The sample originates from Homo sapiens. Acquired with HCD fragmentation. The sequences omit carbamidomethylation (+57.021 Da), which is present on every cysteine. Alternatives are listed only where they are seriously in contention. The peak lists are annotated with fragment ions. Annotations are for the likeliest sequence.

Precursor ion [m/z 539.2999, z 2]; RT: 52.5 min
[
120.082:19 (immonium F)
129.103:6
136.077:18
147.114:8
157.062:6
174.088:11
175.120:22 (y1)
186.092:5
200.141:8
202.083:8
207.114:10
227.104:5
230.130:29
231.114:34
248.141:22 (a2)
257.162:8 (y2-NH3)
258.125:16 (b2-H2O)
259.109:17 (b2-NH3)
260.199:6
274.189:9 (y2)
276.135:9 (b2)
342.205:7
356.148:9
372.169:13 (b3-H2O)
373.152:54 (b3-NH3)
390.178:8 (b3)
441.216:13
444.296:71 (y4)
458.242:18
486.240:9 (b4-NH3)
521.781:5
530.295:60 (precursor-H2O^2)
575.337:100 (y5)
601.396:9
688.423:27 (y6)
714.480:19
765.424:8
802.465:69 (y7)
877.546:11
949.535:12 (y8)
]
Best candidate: QFNIMGIVR [0.99]
Chemical formula: C48H80N14O12S
Calculated mass: 1076.5801 Da
Precursor error: +4.8 ppm
Bonds covered: 7 of 8
Protein match: Kelch-like protein 10 (KLHL10, Q6JEL2)
Taxon: Homo sapiens
Order not shown by the fragments: G6-I7